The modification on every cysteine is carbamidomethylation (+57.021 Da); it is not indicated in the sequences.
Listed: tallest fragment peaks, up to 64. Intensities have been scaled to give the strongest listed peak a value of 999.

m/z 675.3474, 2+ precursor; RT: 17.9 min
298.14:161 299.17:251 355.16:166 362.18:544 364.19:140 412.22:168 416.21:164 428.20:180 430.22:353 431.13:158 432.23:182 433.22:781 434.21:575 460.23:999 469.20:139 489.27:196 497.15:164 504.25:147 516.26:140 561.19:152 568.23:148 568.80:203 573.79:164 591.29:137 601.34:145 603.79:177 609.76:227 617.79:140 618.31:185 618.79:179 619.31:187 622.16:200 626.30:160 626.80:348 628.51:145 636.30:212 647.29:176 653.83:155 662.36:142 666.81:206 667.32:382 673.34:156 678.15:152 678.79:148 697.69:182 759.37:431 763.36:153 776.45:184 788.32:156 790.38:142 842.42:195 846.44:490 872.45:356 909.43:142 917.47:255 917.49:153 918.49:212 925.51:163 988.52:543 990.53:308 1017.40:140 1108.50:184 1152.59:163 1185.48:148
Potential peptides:
* [Glu->pyro-Glu]-EHIAASVSIPSEK (very weak, 35%)
* anything else (moderate, 65%)
Precursor neutral mass: 1348.680 Da
Ion assignments:
298.14 161 ?
299.17 251 ?
355.16 166 ?
362.18 544 b3
364.19 140 ?
412.22 168 ?
416.21 164 ?
428.20 180 ?
430.22 353 ?
431.13 158 ?
432.23 182 ?
433.22 781 b4
434.21 575 ?
460.23 999 y4
469.20 139 ?
489.27 196 ?
497.15 164 ?
504.25 147 b5
516.26 140 ?
561.19 152 ?
568.23 148 ?
568.80 203 ?
573.79 164 ?
591.29 137 b6
601.34 145 ?
603.79 177 ?
609.76 227 ?
617.79 140 ?
618.31 185 ?
618.79 179 ?
619.31 187 ?
622.16 200 ?
626.30 160 ?
626.80 348 ?
628.51 145 ?
636.30 212 ?
647.29 176 ?
653.83 155 ?
662.36 142 ?
666.81 206 ?
667.32 382 ?
673.34 156 ?
678.15 152 ?
678.79 148 ?
697.69 182 ?
759.37 431 b8-H2O
763.36 153 ?
776.45 184 ?
788.32 156 ?
790.38 142 ?
842.42 195 ?
846.44 490 y8
872.45 356 b9-H2O
909.43 142 ?
917.47 255 ?
917.49 153 y9
918.49 212 ?
925.51 163 ?
988.52 543 y10
990.53 308 ?
1017.40 140 ?
1108.50 184 ?
1152.59 163 ?
1185.48 148 ?

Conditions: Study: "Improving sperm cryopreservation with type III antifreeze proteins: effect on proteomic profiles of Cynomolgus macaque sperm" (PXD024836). Experimental condition: organism: Macaca fascicularis; material: sperm. Digestion of the proteins employed trypsin. Measurements were performed with timsTOF Pro as the instrument.